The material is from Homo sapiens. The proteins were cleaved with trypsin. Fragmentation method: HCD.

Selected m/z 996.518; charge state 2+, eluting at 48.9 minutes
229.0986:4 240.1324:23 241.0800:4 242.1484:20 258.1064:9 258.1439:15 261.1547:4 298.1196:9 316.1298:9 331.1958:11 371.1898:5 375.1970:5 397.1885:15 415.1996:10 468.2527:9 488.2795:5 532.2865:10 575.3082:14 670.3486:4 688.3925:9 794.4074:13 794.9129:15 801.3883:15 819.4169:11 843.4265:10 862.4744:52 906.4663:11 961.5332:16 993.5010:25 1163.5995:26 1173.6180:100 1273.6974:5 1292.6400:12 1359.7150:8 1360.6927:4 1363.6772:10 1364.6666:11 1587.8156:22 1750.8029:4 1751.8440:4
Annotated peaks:
331.1958,y3
468.2527,y4
862.4744,y8
961.5332,y9
1173.6180,y11
1359.7150,y13
1587.8156,y15
794.4074,y15++
258.1439,b3
240.1324,b3-H2O
801.3883,b8-H2O
229.0986,PM internal
298.1196,PMS-H2O internal
316.1298,PMS internal
415.1996,PMSV internal
532.2865,PPSIH internal
794.9129,y15++ isotope
Suggested sequence: GSIFPMSVPDVPPSIHPSK [fairly high]
Mods: none | Chemical formula: C91H142N22O26S | Monoisotopic mass: 1991.0186 Da | Explained intensity: 60% | Backbone bonds with an ion: 8 of 18 | Protein's organism: Homo sapiens | Observed mass: 1991.021 Da | Order not fixed by the main ion series: G1-I3, P5-M6, S7-V8, P9-D10, P12-I15, P17-K19
Probably mixed in: IQEEEAEGISSMLSLNNK [z=2] - b2 242.1484, y2 261.1547, b3 371.1898, y3 375.1970, y4 488.2795, y5 575.3082, y6 688.3925, y8 906.4663, y9 993.5010, y11 1163.5995, y12 1292.6400, y13 1363.6772, y16 1750.8029